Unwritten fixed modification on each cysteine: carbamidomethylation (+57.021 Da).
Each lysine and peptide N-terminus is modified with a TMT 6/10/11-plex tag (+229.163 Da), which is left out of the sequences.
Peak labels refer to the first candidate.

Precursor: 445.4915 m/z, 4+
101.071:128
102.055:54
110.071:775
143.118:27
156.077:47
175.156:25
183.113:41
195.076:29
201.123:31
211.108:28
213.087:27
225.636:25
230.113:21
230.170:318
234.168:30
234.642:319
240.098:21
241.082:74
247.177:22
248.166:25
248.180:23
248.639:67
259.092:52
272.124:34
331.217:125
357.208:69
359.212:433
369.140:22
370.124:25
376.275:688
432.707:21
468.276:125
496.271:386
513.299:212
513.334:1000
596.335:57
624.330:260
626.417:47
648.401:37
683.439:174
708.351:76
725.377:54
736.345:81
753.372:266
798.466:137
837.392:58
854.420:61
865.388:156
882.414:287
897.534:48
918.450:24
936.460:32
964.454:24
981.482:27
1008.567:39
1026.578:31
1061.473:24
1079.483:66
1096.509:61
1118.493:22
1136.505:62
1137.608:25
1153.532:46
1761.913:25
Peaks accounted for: y1 376.275, y2 513.334, y3 626.417, y4 683.439, y5 798.466, y6 897.534, y7 1026.578, b1 359.212, b2 496.271, b2 2+ 248.639, b3 624.330, b4 753.372, b5 882.414, b6 981.482, b7 1096.509, b8 1153.532, y7-H2O 1008.567, y8-H2O 1137.608, b4-NH3 736.345, b5-NH3 865.388, b5-H2O 2+ 432.707, b6-NH3 964.454, b7-NH3 1079.483, b8-NH3 1136.505, a1 331.217, a2 468.276, a3 596.335, a4 725.377, a5 854.420, internal EE-H2O 241.082, internal EE 259.092, internal VDG 272.124, immonium Q 101.071, immonium E 102.055, immonium H 110.071, whole tag 230.170
Best hit: EHQEEVDGLHK, almost certain
Chemical formula: C71[13C]8H125N19[15N]2O25; Calculated monoisotopic mass: 1777.9365 Da; From protein: Keratin, type I cytoskeletal 20 (KRT20, P35900); Position in protein: 207-217; Organism: Homo sapiens; Neutral mass: 1777.937 Da; Order not fixed by the main ion series: none

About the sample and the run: Derived from Homo sapiens. Sample details: material: esophageal biopsy; multiplexed: Barrett's esophagus, paired adjacent normal and non-Barrett's control biopsies. Digested with trypsin. Mass spectrometer used: Q Exactive HF-X. Fragment m/z values are singly charged equivalents where a charge could be assigned, and as recorded otherwise.